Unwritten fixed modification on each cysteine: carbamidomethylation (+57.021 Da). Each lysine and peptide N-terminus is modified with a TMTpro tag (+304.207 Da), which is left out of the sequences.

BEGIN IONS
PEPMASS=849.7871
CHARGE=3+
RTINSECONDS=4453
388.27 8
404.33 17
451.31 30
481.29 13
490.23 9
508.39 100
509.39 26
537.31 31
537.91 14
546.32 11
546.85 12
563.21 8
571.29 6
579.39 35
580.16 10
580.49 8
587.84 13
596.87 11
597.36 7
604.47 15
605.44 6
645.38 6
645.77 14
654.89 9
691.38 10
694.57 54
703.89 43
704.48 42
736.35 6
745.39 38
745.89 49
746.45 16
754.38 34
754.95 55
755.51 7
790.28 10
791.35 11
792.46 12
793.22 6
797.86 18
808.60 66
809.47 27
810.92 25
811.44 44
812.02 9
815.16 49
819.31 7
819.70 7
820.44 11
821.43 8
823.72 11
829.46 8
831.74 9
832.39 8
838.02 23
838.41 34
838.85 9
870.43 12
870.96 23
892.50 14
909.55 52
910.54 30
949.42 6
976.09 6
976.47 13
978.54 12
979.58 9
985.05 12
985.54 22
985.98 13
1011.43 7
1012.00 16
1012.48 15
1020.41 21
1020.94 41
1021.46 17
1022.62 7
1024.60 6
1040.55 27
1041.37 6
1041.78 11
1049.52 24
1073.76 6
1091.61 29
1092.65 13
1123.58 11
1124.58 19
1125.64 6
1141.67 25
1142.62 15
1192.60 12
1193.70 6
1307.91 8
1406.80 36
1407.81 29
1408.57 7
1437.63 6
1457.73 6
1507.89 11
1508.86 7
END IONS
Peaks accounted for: b1 404.33 | y1 451.31 | y2 508.39 | y2 M+1 509.39 | y8++ 571.29 | y3 579.39 | b9-H2O++ 587.84 | b9++ 596.87 | b3 604.47 | b3 M+1 605.44 | b10-H2O++ 645.38 | b4 691.38 | y4 694.57 | b11++ 703.89 | b12-H2O++ 745.39 | b12++ 754.38 | a5 792.46 | y5 808.60 | y5 M+1 809.47 | b13-H2O++ 810.92 | b14++ 870.96 | y6-NH3 892.50 | y6 909.55 | y6 M+1 910.54 | b16-H2O++ 976.09 | b7 978.54 | b7 M+1 979.58 | b16++ 985.05 | b17-H2O++ 1011.43 | b17++ 1020.94 | y7 1040.55 | y7 M+1 1041.37 | b18++ 1049.52 | b8-H2O 1073.76 | b8 1091.61 | b8 M+1 1092.65 | y8-H2O 1123.58 | y8-NH3 1124.58 | y8-NH3 M+1 1125.64 | y8 1141.67 | y8 M+1 1142.62 | b9 1192.60 | b9 M+1 1193.70 | b11 1406.80 | b11 M+1 1407.81 | b12 1507.89 | b12 M+1 1508.86
Match: VTVSEGTLTDVTMTNDAGK, high, 99%
Elemental formula: C95[13C]14H185N23[15N]4O39S
Error: -0.0 ppm
Bonds covered: 14 of 18
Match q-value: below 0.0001
Protein: Putative lipoprotein (KY5_5078, A0A291QF03)
Species: Streptomyces formicae
Observed mass: 2546.339 Da

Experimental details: Taxon: Streptomyces formicae. Experimental condition: material: whole-cell biomass; medium: SFM agar; time: 5 days growth. The protease here was trypsin. The mass spectrometer used was Orbitrap Eclipse, with CID as the fragmentation method. Expect fragment mass errors of up to 0.5 m/z.